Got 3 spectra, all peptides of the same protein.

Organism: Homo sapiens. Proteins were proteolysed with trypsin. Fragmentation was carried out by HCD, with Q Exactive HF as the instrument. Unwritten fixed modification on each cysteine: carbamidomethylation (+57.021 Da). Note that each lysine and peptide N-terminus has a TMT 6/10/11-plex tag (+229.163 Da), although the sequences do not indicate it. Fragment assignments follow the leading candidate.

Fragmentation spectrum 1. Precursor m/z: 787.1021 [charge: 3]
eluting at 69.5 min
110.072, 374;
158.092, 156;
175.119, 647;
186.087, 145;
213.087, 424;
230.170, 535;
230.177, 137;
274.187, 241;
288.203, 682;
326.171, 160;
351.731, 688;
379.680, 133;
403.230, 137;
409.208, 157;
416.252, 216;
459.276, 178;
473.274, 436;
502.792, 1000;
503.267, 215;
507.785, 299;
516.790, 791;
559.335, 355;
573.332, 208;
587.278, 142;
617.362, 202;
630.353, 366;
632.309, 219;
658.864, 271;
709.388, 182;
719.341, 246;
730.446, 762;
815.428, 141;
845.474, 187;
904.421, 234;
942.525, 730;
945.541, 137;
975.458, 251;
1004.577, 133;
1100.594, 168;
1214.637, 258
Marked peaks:
y_1-NH3	158.092
y_1	175.119
int(PD)	213.087
intact tag	230.170
y_2	288.203
int(PDI)	326.171
b_2 2+	351.731
b_3 2+	416.252
b_4 2+	473.274
b_5-H2O 2+	507.785
b_5 2+	516.790
b_6 2+	573.332
y_5	617.362
b_7 2+	630.353
b_8 2+	658.864
b_9 2+	709.388
y_6	730.446
b_11 2+	815.428
y_7	845.474
y_8	942.525
b_4	945.541
y_10	1100.594
y_11	1214.637
Rank 1: KDENSINGTPDITVEIR
Confidence: near certain, 99%

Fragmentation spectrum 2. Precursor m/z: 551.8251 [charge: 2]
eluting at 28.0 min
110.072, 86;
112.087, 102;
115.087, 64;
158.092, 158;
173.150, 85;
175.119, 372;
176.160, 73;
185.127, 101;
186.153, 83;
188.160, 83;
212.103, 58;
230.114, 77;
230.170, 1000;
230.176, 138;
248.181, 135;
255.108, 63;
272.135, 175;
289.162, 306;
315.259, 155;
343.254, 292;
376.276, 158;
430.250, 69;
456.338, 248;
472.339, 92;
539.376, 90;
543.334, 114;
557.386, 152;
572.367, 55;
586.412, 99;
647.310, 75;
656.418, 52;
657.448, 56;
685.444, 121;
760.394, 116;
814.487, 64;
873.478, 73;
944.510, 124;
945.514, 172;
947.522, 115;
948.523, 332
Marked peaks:
imm R-NH3	112.087
y_1-NH3	158.092
y_1	175.119
intact tag	230.170
y_2-NH3	272.135
y_2	289.162
a_1	315.259
b_1	343.254
b_2	456.338
b_3-H2O	539.376
b_3	557.386
y_5	647.310
a_4	657.448
b_4	685.444
y_6	760.394
b_5	814.487
Rank 1: LLTQENR
Confidence: near certain, 99%

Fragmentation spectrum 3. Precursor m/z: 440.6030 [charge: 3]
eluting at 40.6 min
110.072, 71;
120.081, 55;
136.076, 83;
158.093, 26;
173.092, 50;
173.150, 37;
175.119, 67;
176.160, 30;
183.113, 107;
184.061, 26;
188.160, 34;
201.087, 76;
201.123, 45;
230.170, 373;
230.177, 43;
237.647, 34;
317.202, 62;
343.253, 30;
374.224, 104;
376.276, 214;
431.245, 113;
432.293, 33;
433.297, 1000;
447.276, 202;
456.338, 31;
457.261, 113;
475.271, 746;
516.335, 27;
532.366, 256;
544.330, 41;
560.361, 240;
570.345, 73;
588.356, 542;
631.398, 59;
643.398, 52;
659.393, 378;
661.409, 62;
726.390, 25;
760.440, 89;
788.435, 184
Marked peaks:
int(AE-CO)	173.092
int(AE)	201.087
intact tag	230.170
b_1	317.202
b_2	374.224
y_1	376.276
y_2	433.297
a_3	447.276
b_3-H2O	457.261
b_3	475.271
y_3	532.366
a_4	560.361
b_4-H2O	570.345
b_4	588.356
a_5	631.398
y_4-H2O	643.398
b_5	659.393
y_4	661.409
a_6	760.440
b_6	788.435
Rank 1: SGTIAEVGK
Confidence: near certain, 99%

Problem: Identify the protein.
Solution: Glycogen debranching enzyme (AGL, P35573).